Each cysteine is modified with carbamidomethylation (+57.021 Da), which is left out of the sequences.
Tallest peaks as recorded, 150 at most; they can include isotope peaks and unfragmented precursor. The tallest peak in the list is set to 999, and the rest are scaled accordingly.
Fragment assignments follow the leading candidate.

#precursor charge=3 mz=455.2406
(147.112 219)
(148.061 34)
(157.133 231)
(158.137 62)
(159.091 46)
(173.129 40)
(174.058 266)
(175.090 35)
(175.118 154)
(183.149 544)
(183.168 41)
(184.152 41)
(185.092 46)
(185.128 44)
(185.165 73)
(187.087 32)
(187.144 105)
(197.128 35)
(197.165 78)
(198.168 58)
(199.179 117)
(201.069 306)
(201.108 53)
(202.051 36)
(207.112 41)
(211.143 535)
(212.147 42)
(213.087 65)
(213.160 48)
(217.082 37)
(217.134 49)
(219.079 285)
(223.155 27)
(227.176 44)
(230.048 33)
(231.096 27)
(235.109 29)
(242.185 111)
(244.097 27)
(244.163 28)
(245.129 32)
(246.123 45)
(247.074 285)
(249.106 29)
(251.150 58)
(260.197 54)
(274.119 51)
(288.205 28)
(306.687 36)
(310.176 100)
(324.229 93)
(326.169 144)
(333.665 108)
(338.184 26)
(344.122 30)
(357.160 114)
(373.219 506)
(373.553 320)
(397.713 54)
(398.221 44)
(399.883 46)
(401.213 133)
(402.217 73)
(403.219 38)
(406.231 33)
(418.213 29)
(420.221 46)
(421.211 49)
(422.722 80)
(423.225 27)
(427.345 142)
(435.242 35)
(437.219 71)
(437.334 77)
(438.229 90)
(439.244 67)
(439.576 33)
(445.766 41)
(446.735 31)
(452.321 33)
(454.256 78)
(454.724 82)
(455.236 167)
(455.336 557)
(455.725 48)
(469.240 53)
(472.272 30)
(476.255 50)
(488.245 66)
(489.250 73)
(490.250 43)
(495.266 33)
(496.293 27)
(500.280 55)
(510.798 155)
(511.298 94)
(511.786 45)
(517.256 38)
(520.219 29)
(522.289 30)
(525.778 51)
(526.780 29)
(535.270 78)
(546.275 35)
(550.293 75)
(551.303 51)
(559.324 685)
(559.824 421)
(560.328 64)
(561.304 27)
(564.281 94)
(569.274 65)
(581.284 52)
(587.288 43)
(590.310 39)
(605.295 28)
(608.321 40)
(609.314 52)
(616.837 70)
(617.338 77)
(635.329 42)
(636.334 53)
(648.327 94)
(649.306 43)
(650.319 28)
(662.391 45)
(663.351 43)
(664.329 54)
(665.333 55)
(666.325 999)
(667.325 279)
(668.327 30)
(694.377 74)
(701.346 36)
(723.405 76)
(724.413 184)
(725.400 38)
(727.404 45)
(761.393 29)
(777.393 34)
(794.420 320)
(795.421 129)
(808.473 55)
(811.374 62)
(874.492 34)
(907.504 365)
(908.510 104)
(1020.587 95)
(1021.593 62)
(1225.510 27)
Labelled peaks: y1 = 147.112 | a2 = 219.079 | b2 = 247.074 | y2 = 310.176 | int(PLI) = 324.229 | int(DPL) = 326.169 | y5(2+) = 333.665 | int(PMQ) = 357.160 | y9(3+) = 373.219 | y9(3+) 13C = 373.553 | y6(2+) = 397.713 | b7(2+) = 398.221 | y3-H2O = 420.221 | y3-NH3 = 421.211 | y3 = 438.229 | int(PLIK) = 452.321 | y8(2+) = 510.798 | y8(2+) 13C = 511.298 | int(PMQY) = 520.219 | y9(2+) = 559.324 | y9(2+) 13C = 559.824 | y9(2+) 13C2 = 560.328 | y4 = 569.274 | y10-NH3(2+) = 608.321 | y10(2+) = 616.837 | y10(2+) 13C = 617.338 | y5-NH3 = 649.306 | y5 = 666.325 | y5 13C = 667.325 | y5 13C2 = 668.327 | y6-NH3 = 777.393 | y6 = 794.420 | y6 13C = 795.421 | y7 = 907.504 | y7 13C = 908.510 | y8 = 1020.587 | y8 13C = 1021.593
Top hit: MDPLIKPMQYK (99%)
Mass error: -2.9 ppm
Matched intensity: 45%
Bond coverage: 10 of 10
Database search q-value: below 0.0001
Protein match: Ubiquitin carboxyl-terminal hydrolase (Usp15, A0A061IRA2)
Residues: 483-493
Taxon: Cricetulus griseus
Residues whose order the peaks leave open: none

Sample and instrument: The sample originates from Cricetulus griseus. Sample details: strain: CHO-K1 (monoclonal antibody producing); material: cells; medium: SFM-II; treatment: 37 °C (no shift). The peptides come from proteins digested with trypsin. Instrument: Orbitrap Eclipse; fragmentation: HCD.